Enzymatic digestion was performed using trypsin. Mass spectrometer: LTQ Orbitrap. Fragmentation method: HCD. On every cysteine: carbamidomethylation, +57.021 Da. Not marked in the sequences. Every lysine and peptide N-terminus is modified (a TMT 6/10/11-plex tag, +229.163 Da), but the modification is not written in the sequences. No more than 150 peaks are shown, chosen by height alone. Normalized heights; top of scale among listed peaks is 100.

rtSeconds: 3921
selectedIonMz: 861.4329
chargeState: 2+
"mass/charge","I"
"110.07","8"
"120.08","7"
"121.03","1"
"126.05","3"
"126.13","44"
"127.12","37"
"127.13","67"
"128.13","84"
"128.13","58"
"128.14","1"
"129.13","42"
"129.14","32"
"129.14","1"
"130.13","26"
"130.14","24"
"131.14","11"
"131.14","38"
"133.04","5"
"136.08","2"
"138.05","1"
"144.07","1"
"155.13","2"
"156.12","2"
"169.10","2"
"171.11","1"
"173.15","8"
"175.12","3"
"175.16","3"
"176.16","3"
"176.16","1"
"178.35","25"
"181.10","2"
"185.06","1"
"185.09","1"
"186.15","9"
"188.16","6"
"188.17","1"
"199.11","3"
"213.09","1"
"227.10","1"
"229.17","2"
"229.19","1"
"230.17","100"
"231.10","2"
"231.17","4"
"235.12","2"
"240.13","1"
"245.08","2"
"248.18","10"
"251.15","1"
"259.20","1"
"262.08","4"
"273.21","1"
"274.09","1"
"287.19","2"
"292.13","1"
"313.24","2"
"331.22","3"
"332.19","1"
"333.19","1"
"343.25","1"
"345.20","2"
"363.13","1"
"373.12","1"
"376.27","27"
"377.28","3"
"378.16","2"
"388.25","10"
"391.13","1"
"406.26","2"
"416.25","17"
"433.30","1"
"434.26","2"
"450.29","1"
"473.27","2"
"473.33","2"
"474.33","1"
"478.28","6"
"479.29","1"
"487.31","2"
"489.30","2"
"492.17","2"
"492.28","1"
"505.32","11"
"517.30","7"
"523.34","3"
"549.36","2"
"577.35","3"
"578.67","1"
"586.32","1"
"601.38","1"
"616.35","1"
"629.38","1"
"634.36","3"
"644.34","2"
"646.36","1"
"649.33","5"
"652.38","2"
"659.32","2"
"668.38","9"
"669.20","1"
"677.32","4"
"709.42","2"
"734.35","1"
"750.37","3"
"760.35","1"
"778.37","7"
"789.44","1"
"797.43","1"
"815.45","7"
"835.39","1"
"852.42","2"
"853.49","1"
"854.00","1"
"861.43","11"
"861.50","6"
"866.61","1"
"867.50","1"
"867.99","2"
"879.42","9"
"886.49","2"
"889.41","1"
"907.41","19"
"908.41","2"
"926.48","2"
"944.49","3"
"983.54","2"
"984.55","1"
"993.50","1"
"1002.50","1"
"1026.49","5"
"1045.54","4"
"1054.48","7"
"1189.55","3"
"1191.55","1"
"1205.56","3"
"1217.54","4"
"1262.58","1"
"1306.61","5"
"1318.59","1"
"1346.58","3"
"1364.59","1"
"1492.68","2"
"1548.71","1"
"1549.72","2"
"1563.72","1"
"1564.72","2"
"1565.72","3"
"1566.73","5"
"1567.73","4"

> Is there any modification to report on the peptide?
Negative.

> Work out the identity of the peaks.
imm(F) = 120.08, reporter ion = 126.13, reporter ion = 127.12, reporter ion = 127.13, reporter ion = 128.13, reporter ion = 128.13, reporter ion = 128.14, reporter ion = 129.13, reporter ion = 129.14, reporter ion = 129.14, reporter ion = 130.13, reporter ion = 130.14, reporter ion = 131.14, reporter ion = 131.14, imm(C(cam)) = 133.04, imm(Y) = 136.08, whole tag = 230.17, whole tag iso1 = 231.17, internal TCT = 363.13, internal CTE-18 = 373.12, y1 = 376.27, y1 iso1 = 377.28, internal TEF = 378.16, a1 = 388.25, internal CTE = 391.13, b1 = 416.25, y2-18 = 487.31, a2 = 489.30, internal TCTE = 492.17, y2 = 505.32, b2 = 517.30, a3 = 649.33, b3-18 = 659.32, y3 = 668.38, b3 = 677.32, a4 = 750.37, b4-18 = 760.35, b4 = 778.37, y4-18 = 797.43, y4 = 815.45, parent-18^2+ = 852.42, parent^2+ = 861.43, a5 = 879.42, b5-18 = 889.41, b5 = 907.41, b5 iso1 = 908.41, y5-18 = 926.48, y5 = 944.49, a6 = 1026.49, y6 = 1045.54, b6 = 1054.48, a7 = 1189.55, y7 = 1205.56, b7 = 1217.54, y8 = 1306.61, a8 = 1318.59, b8 = 1346.58

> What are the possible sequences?
WTCTEFYEK
P(correct): 99%

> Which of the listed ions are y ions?
y1, y2, y3, y4, y5, y6, y7 and y8.